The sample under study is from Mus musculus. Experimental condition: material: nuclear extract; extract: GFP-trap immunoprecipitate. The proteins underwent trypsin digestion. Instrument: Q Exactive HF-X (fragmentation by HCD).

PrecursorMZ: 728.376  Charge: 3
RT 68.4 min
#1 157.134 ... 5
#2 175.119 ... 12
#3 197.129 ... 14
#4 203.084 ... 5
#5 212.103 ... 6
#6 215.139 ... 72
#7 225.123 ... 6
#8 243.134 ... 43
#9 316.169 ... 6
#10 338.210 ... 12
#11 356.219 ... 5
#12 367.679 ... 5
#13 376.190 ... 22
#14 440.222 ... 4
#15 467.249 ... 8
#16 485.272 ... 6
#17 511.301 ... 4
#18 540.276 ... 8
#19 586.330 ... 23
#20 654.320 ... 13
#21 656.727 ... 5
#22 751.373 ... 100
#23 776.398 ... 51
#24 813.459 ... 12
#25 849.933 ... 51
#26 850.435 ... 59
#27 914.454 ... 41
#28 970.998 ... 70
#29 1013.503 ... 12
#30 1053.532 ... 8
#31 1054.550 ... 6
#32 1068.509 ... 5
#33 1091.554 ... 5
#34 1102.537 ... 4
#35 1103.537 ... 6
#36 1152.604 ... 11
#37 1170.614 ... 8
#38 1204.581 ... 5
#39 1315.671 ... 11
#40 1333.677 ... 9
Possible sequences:
1. EILEFPARDVYVPNTTYR (prob. 0.99)
Modifications: none
Chemical formula: C100H151N25O30
Calculated monoisotopic mass: 2182.1059 Da
Share of listed intensity explained: 87%
Bond coverage: 10 of 17
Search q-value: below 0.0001
Source protein: Dedicator of cytokinesis protein 7 (Dock7, Q8R1A4)
Location: 544-561
Species: Mus musculus
Measured neutral mass: 2182.106 Da
Residues the ladder does not order: E1-I2, P6-V10, T15-Y17
Fragment annotation:
mz,ion
175.119,y1
197.129,internal VP
212.103,internal PN
215.139,a2
225.123,b2-H2O
243.134,b2
338.210,b3-H2O
356.219,b3
367.679,y6-NH3^2
376.190,y6^2
440.222,internal PARD
467.249,b4-H2O
540.276,y4
654.320,y5
751.373,y6
776.398,y13^2
849.933,y14^2
850.435,y7
914.454,y15^2
970.998,y16^2
1013.503,y8
1053.532,b9-H2O
1152.604,b10-H2O
1170.614,b10
1315.671,b11-H2O
1333.677,b11